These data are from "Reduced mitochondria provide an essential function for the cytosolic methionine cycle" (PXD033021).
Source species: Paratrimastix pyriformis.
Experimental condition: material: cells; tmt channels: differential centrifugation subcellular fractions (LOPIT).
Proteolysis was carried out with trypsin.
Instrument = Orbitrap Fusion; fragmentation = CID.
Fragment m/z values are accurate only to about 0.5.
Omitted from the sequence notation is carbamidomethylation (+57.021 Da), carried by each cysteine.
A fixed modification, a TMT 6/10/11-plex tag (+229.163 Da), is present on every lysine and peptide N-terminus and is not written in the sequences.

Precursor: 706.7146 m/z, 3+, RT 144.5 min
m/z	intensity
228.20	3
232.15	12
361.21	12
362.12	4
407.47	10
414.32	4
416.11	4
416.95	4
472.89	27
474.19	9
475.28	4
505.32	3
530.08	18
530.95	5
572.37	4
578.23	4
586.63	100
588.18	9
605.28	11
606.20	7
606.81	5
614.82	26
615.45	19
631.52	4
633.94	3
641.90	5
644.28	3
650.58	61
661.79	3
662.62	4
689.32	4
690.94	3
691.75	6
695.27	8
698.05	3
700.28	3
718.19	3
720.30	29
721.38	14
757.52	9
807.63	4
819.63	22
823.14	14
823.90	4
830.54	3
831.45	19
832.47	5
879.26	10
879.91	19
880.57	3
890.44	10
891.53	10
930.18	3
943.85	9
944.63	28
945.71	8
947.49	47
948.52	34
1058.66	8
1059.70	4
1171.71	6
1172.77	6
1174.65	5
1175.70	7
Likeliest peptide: AIGCSLINIGAVDMIEGR (very strong, 99%)
Modifications: only the fixed ones | Elemental formula: C87[13C]4H157N24[15N]O28S2 | Monoisotopic mass: 2117.1176 Da | Precursor error: +2.1 ppm | Cleavages seen: 12 of 17 | From protein: Actin binding protein (PAPYR_5280, A0ABQ8UHQ0) | Protein positions: 110-127 | Protein's organism: Paratrimastix pyriformis | Residues the ladder does not order: A1-I2, G3-L6, G17-R18
Peak labels: 232.15: y2, 361.21: y3, 605.28: y5, 720.30: y6, 890.44: y8, 947.49: y9, 1174.65: y11, 644.28: y12^2+, 414.32: b2, 831.45: b6, 944.63: b7, 472.89: b7^2+, 1058.66: b8, 1171.71: b9, 586.63: b9^2+, 614.82: b10^2+, 650.58: b11^2+, 757.52: b13^2+, 823.14: b14^2+, 879.91: b15^2+, 943.85: b16^2+, 690.94: b12-18^2+, 474.19: y4 or y9^2+, 588.18: y11^2+ or y5-17, 362.12: y3 isotope, 721.38: y6 isotope, 832.47: b6 isotope, 945.71: b7 isotope, 948.52: y9 isotope, 1059.70: b8 isotope